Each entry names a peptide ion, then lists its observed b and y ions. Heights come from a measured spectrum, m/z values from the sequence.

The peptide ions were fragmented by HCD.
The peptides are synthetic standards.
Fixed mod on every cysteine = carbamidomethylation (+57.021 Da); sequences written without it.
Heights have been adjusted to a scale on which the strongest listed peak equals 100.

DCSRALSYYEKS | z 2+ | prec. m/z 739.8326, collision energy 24
1245.521, 100.0% [b(10)] | 1116.478, 52.5% [b(9)] | 953.415, 49.3% [b(8)] | 790.351, 21.5% [b(7)] | 776.346, 8.5% [y(6)]
703.319, 28.5% [b(6)] | 689.314, 7.2% [y(5)] | 687.311, 20.9% [b(11)²⁺] | 682.319, 73.2% [y(11)²⁺] | 623.264, 6.4% [b(10)²⁺]
602.304, 3.2% [y(10)²⁺] | 590.235, 5.0% [b(5)] | 558.743, 7.7% [b(9)²⁺] | 526.251, 16.4% [y(4)] | 519.198, 3.4% [b(4)]
477.211, 4.4% [b(8)²⁺] | 363.187, 22.5% [y(3)] | 276.065, 3.5% [b(2)] | 234.145, 64.0% [y(2)]

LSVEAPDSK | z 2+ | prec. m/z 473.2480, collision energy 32
832.405, 68.8% [y(8)] | 745.373, 59.2% [y(7)] | 646.304, 73.9% [y(6)] | 517.262, 76.5% [y(5)] | 500.271, 1.9% [b(5)]
446.225, 100.0% [y(4)] | 429.234, 3.5% [b(4)] | 373.190, 5.4% [y(7)²⁺] | 349.172, 7.3% [y(3)] | 300.192, 1.4% [b(3)]
234.145, 58.3% [y(2)] | 223.616, 1.7% [y(4)²⁺] | 201.123, 57.5% [b(2)] | 147.113, 5.7% [y(1)]

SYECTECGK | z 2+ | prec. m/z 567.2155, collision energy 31
883.328, 100.0% [y(7)] | 754.286, 62.5% [y(6)] | 594.255, 38.4% [y(5)] | 493.208, 17.9% [y(4)] | 380.145, 6.0% [b(3)]
364.165, 25.4% [y(3)] | 251.103, 50.3% [b(2)] | 204.134, 11.7% [y(2)] | 147.113, 10.5% [y(1)]

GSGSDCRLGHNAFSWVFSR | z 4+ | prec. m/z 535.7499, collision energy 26
1113.548, 0.8% [y(9)] | 999.505, 1.9% [y(8)] | 928.468, 5.2% [y(7)] | 866.386, 3.1% [b(16)²⁺] | 816.852, 21.5% [b(15)²⁺]
781.399, 12.1% [y(6)] | 723.813, 36.9% [b(14)²⁺] | 694.990, 0.8% [y(18)³⁺] | 694.367, 11.5% [y(5)] | 680.297, 17.5% [b(13)²⁺]
665.980, 57.5% [y(17)³⁺] | 646.972, 3.9% [y(16)³⁺] | 617.962, 2.2% [y(15)³⁺] | 606.762, 11.6% [b(12)²⁺] | 579.619, 6.7% [y(14)³⁺]
571.244, 3.5% [b(11)²⁺] | 544.904, 2.1% [b(15)³⁺] | 514.222, 1.7% [b(10)²⁺] | 508.288, 40.1% [y(4)] | 482.877, 0.9% [b(14)³⁺]
464.737, 0.6% [y(7)²⁺] | 409.219, 100.0% [y(3)] | 404.844, 1.0% [b(12)³⁺] | 404.141, 0.8% [b(5)] | 391.203, 2.2% [y(6)²⁺]
347.687, 2.5% [y(5)²⁺] | 262.151, 12.6% [y(2)] | 254.648, 6.1% [y(4)²⁺] | 205.113, 6.0% [y(3)²⁺] | 175.119, 5.0% [y(1)]
145.061, 10.2% [b(2)]

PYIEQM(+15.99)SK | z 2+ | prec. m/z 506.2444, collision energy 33
914.429, 65.8% [y(7)] | 751.365, 100.0% [y(6)] | 638.281, 54.5% [y(5)] | 631.309, 6.6% [b(5)] | 509.239, 14.9% [y(4)]
503.250, 4.6% [b(4)] | 457.718, 3.2% [y(7)²⁺] | 381.180, 14.7% [y(3)] | 374.207, 11.4% [b(3)] | 261.123, 85.1% [b(2)]
147.113, 13.4% [y(1)]

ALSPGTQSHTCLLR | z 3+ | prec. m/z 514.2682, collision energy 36
1172.584, 29.8% [y(10)] | 1115.563, 10.9% [y(9)] | 1014.515, 31.8% [y(8)] | 886.456, 100.0% [y(7)] | 799.424, 60.6% [y(6)]
678.838, 16.5% [y(12)²⁺] | 662.365, 83.9% [y(5)] | 635.322, 88.7% [y(11)²⁺] | 627.301, 9.7% [b(12)²⁺] | 586.796, 89.5% [y(10)²⁺]
561.318, 34.2% [y(4)] | 558.285, 29.7% [y(9)²⁺] | 507.761, 4.7% [y(8)²⁺] | 443.732, 11.0% [y(7)²⁺] | 401.287, 12.8% [y(3)]
400.216, 15.8% [y(6)²⁺] | 288.203, 14.3% [y(2)] | 272.160, 15.4% [b(3)] | 185.128, 90.9% [b(2)] | 175.119, 60.5% [y(1)]